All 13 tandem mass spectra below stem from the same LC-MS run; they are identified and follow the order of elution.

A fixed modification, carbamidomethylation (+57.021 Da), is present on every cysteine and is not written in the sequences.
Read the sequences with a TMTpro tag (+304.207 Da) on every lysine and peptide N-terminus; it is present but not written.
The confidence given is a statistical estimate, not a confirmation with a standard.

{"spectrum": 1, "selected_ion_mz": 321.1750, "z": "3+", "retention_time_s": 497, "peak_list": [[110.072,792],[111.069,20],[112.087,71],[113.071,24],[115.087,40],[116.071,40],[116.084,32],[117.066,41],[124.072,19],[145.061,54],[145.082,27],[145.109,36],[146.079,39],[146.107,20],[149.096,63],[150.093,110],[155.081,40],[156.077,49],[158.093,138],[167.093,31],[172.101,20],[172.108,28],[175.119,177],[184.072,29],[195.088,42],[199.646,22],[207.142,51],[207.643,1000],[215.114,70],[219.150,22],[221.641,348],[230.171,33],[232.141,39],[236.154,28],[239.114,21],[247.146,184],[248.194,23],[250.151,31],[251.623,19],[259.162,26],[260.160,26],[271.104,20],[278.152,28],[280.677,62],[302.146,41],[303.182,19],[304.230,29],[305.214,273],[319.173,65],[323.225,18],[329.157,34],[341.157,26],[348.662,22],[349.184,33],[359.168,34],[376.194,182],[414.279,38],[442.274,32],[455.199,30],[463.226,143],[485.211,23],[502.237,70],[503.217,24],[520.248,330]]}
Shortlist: {"HGSGSGR": "99%"}
Fragment matches: 175.119 y1 | 232.141 y2 | 319.173 y3 | 376.194 y4 | 463.226 y5 | 155.081 y5(3+) | 520.248 y6 | 442.274 b1 | 221.641 b1(2+) | 250.151 b2(2+) | 158.093 y1-17 | 215.114 y2-17 | 302.146 y3-17 | 359.168 y4-17 | 502.237 y6-18 | 503.217 y6-17 | 251.623 y6-18(2+) | 414.279 a1 | 117.066 int GS-28 | 145.061 int GS | 110.072 H immonium | 112.087 R-17 immonium | 305.214 tag ion

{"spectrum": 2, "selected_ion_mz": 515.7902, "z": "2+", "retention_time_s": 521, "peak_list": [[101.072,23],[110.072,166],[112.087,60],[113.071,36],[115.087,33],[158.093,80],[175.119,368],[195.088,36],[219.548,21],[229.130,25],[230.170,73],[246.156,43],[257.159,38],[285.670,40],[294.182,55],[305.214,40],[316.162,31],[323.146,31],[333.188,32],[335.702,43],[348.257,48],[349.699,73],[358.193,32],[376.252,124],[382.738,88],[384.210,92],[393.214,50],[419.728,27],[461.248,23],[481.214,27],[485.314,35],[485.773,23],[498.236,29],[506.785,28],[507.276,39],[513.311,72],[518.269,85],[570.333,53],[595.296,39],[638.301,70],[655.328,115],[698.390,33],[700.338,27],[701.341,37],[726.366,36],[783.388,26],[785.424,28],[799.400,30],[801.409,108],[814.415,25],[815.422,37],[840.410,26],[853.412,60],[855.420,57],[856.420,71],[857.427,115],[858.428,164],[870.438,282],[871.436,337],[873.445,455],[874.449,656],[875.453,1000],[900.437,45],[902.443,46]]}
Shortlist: {"AHGQSAR": "99%"}
Fragment matches: 175.119 y1 | 246.156 y2 | 333.188 y3 | 461.248 y4 | 518.269 y5 | 655.328 y6 | 376.252 b1 | 513.311 b2 | 570.333 b3 | 698.390 b4 | 349.699 b4(2+) | 785.424 b5 | 393.214 b5(2+) | 158.093 y1-17 | 229.130 y2-17 | 316.162 y3-17 | 638.301 y6-17 | 384.210 b5-18(2+) | 419.728 b6-18(2+) | 348.257 a1 | 485.314 a2 | 506.785 parent-18(2+) | 507.276 parent-17(2+) | 323.146 int HGQ | 101.072 Q immonium | 110.072 H immonium | 112.087 R-17 immonium | 305.214 tag ion

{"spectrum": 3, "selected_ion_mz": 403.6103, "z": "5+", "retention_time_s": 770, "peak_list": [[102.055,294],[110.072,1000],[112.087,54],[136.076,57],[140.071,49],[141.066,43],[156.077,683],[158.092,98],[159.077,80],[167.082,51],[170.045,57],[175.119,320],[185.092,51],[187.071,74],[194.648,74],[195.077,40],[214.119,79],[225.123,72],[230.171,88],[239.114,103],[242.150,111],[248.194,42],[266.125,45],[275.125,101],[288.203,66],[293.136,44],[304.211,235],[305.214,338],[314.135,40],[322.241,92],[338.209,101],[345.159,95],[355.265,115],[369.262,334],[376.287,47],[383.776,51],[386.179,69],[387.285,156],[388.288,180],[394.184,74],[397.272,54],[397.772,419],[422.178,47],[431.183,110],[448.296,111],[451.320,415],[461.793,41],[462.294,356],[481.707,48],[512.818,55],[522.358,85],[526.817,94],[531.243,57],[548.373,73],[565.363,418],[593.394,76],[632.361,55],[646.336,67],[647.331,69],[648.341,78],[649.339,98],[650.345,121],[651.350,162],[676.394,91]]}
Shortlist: {"KGEETGDGTHTHH": "99%"}
Fragment matches: 156.077 y1 | 293.136 y2 | 394.184 y3 | 531.243 y4 | 266.125 y4(2+) | 345.159 y6(2+) | 431.183 y8(2+) | 481.707 y9(2+) | 369.262 b1(2+) | 397.772 b2(2+) | 462.294 b3(2+) | 526.817 b4(2+) | 275.125 y2-18 | 422.178 y8-18(2+) | 102.055 E immonium | 110.072 H immonium | 305.214 tag ion

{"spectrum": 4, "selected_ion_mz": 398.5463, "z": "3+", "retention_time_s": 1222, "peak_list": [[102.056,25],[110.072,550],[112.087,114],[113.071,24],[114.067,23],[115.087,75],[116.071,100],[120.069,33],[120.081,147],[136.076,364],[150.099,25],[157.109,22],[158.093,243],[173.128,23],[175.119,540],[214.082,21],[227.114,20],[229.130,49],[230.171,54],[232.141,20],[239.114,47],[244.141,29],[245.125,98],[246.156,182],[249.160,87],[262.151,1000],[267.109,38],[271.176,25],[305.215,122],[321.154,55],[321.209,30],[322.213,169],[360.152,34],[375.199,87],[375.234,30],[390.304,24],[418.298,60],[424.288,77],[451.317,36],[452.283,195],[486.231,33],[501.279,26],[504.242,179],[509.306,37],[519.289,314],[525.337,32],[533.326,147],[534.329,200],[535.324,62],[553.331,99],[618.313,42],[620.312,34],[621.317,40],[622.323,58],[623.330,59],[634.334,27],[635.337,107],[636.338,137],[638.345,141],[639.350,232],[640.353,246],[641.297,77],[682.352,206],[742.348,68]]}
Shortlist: {"FTHEEAR": "99%"}
Fragment matches: 175.119 y1 | 246.156 y2 | 375.199 y3 | 504.242 y4 | 641.297 y5 | 321.154 y5(2+) | 742.348 y6 | 452.283 b1 | 553.331 b2 | 157.109 y1-18 | 158.093 y1-17 | 229.130 y2-17 | 486.231 y4-18 | 535.324 b2-18 | 424.288 a1 | 525.337 a2 | 102.056 E immonium | 110.072 H immonium | 112.087 R-17 immonium | 120.081 F immonium | 305.215 tag ion

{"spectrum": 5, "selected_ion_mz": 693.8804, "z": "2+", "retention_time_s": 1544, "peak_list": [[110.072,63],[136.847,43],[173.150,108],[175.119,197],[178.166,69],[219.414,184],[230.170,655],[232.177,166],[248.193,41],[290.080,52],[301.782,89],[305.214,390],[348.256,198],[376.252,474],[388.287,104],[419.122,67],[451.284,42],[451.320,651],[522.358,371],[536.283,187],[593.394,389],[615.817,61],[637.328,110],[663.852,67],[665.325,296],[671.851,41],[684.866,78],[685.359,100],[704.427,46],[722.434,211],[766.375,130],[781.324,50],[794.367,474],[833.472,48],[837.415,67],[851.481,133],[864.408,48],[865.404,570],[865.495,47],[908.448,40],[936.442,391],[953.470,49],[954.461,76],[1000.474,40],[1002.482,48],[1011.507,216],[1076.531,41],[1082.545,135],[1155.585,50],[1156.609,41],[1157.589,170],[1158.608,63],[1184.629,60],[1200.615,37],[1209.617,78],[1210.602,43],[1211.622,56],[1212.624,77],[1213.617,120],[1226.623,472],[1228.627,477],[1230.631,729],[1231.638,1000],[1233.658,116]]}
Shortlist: {"ACEEAAK": "99%"}
Fragment matches: 451.320 y1 | 522.358 y2 | 593.394 y3 | 722.434 y4 | 851.481 y5 | 1011.507 y6 | 376.252 b1 | 536.283 b2 | 665.325 b3 | 794.367 b4 | 865.404 b5 | 936.442 b6 | 704.427 y4-18 | 833.472 y5-18 | 348.256 a1 | 637.328 a3 | 766.375 a4 | 837.415 a5 | 908.448 a6 | 290.080 int CE | 419.122 int CEE | 305.214 tag ion

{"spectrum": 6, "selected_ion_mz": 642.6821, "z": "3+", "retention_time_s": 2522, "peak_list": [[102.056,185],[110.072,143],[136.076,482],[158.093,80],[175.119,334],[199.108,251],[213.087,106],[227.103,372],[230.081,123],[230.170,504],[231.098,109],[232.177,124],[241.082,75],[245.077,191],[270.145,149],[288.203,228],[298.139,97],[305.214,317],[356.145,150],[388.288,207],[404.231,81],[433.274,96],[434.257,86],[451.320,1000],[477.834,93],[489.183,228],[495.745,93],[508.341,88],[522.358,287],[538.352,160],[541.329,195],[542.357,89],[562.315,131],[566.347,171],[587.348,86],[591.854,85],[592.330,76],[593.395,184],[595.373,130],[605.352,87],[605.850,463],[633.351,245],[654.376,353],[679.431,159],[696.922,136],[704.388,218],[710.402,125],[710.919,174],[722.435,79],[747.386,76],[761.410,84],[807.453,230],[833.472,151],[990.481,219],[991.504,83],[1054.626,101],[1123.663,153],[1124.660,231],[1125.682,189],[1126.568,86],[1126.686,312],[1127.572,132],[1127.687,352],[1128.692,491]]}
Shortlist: {"QEAAGNDLTEAAK": "90%"}
Fragment matches: 451.320 y1 | 522.358 y2 | 593.395 y3 | 722.435 y4 | 747.386 y12(2+) | 433.274 b1 | 562.315 b2 | 633.351 b3 | 704.388 b4 | 761.410 b5 | 990.481 b7 | 605.352 a3 | 102.056 E immonium | 305.214 tag ion

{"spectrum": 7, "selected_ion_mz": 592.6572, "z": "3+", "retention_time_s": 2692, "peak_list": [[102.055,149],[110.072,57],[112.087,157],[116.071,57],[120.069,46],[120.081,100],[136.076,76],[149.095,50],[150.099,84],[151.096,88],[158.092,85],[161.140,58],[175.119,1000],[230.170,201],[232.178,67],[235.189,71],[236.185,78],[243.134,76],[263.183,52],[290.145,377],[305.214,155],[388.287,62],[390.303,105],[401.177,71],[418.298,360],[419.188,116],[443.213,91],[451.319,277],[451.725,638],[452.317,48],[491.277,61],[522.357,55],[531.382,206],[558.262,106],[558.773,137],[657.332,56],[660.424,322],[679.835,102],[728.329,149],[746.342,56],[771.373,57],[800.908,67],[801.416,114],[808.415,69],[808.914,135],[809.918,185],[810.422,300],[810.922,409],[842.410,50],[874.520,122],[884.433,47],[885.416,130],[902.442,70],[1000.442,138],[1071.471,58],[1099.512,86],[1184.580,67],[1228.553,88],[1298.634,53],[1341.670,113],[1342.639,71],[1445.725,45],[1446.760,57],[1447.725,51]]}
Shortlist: {"IIEVDNNVREDR": "99%"}
Fragment matches: 175.119 y1 | 290.145 y2 | 419.188 y3 | 902.442 y7 | 451.725 y7(2+) | 558.773 y9(2+) | 679.835 y11(2+) | 418.298 b1 | 531.382 b2 | 660.424 b3 | 874.520 b5 | 158.092 y1-17 | 401.177 y3-18 | 558.262 y4-17 | 657.332 y5-17 | 771.373 y6-17 | 884.433 y7-18 | 885.416 y7-17 | 443.213 y7-17(2+) | 1000.442 y8-17 | 1099.512 y9-17 | 1228.553 y10-17 | 390.303 a1 | 243.134 int IE | 102.055 E immonium | 112.087 R-17 immonium | 305.214 tag ion

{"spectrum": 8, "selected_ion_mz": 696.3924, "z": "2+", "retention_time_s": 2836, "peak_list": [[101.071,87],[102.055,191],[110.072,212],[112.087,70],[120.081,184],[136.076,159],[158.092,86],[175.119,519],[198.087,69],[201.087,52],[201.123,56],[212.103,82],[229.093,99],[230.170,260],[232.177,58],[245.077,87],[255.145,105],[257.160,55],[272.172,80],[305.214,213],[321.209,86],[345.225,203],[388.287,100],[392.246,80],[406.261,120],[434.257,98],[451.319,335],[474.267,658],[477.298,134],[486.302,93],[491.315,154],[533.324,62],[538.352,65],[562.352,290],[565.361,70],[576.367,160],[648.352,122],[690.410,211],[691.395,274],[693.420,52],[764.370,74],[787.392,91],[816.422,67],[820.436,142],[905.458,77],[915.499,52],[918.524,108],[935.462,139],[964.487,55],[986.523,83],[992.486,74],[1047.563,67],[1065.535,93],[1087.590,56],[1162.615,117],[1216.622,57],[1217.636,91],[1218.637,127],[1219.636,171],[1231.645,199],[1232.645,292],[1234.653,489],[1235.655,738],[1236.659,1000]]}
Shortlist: {"TAVNIDEAVR": "99%"}
Fragment matches: 175.119 y1 | 345.225 y3 | 474.267 y4 | 816.422 y7 | 986.523 y9 | 406.261 b1 | 477.298 b2 | 576.367 b3 | 690.410 b4 | 918.524 b6 | 1047.563 b7 | 158.092 y1-17 | 257.160 y2-17 | 102.055 E immonium | 112.087 R-17 immonium | 305.214 tag ion

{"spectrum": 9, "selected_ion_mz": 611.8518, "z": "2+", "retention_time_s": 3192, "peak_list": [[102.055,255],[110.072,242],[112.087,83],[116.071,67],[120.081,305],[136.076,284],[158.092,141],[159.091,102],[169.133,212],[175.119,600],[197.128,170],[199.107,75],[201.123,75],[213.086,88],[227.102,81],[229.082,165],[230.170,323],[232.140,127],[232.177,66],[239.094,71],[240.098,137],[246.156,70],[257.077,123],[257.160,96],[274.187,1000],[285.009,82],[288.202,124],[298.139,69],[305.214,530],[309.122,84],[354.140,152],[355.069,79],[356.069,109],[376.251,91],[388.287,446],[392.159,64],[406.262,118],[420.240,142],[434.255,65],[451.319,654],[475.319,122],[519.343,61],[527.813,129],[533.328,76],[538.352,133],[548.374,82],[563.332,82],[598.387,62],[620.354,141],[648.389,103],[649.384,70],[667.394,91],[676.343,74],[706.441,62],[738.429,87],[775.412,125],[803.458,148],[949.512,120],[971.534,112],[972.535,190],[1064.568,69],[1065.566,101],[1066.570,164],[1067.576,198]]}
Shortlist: {"DISITDVR": "95%"}
Fragment matches: 175.119 y1 | 274.187 y2 | 803.458 y7 | 420.240 b1 | 533.328 b2 | 620.354 b3 | 949.512 b6 | 158.092 y1-17 | 257.160 y2-17 | 112.087 R-17 immonium | 305.214 tag ion

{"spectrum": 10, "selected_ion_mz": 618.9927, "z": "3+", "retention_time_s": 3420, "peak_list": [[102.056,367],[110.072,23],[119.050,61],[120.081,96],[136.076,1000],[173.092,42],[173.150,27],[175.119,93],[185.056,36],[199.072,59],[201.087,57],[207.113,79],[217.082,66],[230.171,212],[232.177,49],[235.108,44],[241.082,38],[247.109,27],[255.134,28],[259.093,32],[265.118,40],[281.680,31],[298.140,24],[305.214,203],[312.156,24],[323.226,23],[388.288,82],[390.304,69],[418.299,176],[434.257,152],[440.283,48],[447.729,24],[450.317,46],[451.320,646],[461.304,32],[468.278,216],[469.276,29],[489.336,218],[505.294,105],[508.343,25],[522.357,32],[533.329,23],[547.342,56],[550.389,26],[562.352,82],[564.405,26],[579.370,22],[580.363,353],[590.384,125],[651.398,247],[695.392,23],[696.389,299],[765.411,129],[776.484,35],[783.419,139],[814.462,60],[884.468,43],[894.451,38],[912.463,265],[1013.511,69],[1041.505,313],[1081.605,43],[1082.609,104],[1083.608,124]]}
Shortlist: {"YLDSEEYAEK": "99%"}
Fragment matches: 451.320 y1 | 580.363 y2 | 651.398 y3 | 814.462 y4 | 468.278 b1 | 696.389 b3 | 783.419 b4 | 912.463 b5 | 1041.505 b6 | 562.352 y2-18 | 281.680 y2-18(2+) | 765.411 b4-18 | 894.451 b5-18 | 440.283 a1 | 884.468 a5 | 1013.511 a6 | 173.092 int AE-28 | 199.072 int SE-18 | 201.087 int AE | 207.113 int YA-28 | 217.082 int SE | 235.108 int YA | 241.082 int EE-18 | 259.093 int EE | 102.056 E immonium | 136.076 Y immonium | 305.214 tag ion

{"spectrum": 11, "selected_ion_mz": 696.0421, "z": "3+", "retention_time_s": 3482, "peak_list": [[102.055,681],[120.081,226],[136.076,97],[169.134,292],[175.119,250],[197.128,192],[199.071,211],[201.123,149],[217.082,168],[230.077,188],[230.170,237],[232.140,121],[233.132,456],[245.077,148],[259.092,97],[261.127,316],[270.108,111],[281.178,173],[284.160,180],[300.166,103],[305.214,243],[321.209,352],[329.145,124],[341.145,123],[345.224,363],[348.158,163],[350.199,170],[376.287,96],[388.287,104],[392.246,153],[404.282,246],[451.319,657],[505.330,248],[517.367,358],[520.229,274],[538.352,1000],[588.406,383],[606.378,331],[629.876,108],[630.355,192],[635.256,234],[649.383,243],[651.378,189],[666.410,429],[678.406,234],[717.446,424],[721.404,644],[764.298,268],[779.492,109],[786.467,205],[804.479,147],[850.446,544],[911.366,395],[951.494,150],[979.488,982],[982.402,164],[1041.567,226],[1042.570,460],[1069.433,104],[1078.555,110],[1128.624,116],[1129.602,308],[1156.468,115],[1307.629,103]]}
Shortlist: {"SLTDEEVNDLQSK": "99%"}
Fragment matches: 451.319 y1 | 538.352 y2 | 666.410 y3 | 779.492 y4 | 392.246 b1 | 505.330 b2 | 606.378 b3 | 721.404 b4 | 850.446 b5 | 979.488 b6 | 1078.555 b7 | 1307.629 b9 | 649.383 y3-17 | 951.494 a6 | 329.145 int VND | 102.055 E immonium | 305.214 tag ion
Apparently also in the isolation window: VLAESESSAFEDQCGR, charge 3, m/z 697.00; its peaks: 175.119 y1 | 232.140 y2 | 517.367 b2 | 520.229 y4 | 588.406 b3 | 635.256 y5 | 717.446 b4 | 764.298 y6 | 804.479 b5 | 911.366 y7 | 982.402 y8 | 1069.433 y9 | 1156.468 y10

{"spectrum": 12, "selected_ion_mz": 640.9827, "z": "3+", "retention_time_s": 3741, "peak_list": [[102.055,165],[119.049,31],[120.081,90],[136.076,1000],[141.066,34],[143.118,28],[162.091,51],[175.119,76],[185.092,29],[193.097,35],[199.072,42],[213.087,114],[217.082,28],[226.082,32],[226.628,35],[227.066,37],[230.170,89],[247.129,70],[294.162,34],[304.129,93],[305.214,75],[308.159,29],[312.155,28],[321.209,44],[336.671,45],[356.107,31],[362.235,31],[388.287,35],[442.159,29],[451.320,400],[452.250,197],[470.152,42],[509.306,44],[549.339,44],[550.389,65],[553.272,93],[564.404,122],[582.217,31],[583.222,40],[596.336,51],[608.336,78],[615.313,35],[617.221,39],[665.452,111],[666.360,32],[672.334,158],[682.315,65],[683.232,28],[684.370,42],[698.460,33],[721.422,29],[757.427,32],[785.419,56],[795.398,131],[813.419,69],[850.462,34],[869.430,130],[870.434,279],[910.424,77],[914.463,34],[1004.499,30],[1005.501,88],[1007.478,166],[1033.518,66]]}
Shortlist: {"M(ox)YGIEPDLETYNR": "99%"}
Fragment matches: 175.119 y1 | 553.272 y4 | 682.315 y5 | 795.398 y6 | 910.424 y7 | 1007.478 y8 | 452.250 b1 | 615.313 b2 | 672.334 b3 | 785.419 b4 | 914.463 b5 | 608.336 b3-64 | 721.422 b4-64 | 850.462 b5-64 | 757.427 a4 | 102.055 E immonium | 136.076 Y immonium | 305.214 tag ion

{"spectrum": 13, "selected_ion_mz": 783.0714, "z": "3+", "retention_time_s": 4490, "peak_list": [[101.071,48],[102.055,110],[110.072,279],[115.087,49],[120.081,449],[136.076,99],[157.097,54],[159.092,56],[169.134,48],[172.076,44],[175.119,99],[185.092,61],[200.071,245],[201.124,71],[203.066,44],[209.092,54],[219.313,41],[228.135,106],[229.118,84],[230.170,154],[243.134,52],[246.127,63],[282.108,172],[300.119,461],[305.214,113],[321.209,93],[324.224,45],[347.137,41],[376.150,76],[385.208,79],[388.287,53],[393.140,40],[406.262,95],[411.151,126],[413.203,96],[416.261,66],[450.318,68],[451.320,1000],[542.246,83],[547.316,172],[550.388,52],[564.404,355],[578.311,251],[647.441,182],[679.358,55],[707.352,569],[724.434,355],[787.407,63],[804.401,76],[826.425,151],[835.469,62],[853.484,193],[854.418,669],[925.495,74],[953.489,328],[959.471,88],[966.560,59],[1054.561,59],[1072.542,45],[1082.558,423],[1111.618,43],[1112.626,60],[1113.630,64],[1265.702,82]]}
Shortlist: {"TGDEFVEPSDLECLK": "99%"}
Fragment matches: 451.320 y1 | 564.404 y2 | 724.434 y3 | 853.484 y4 | 966.560 y5 | 406.262 b1 | 578.311 b3 | 707.352 b4 | 854.418 b5 | 953.489 b6 | 835.469 y4-18 | 679.358 a4 | 826.425 a5 | 925.495 a6 | 157.097 int PS-28 | 185.092 int PS | 201.124 int VE-28 | 203.066 int SD | 229.118 int VE | 243.134 int LE | 282.108 int PSD-18 | 300.119 int PSD | 413.203 int VEPS | 542.246 int PSDLE | 102.055 E immonium | 120.081 F immonium | 305.214 tag ion

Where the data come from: Sampled organism(s): Arabidopsis thaliana. Nine-day-old seedlings were lysed in SDT buffer, digested with trypsin by FASP, and 100 µg peptides per sample were TMT-labelled. The pooled peptides were fractionated and analysed by LC-MS/MS on a Q Exactive HF. Experimental condition: material: seedlings; medium: MS solid medium. Enzyme: trypsin. The measurements used Q Exactive HF as the mass spectrometer and HCD for fragmentation.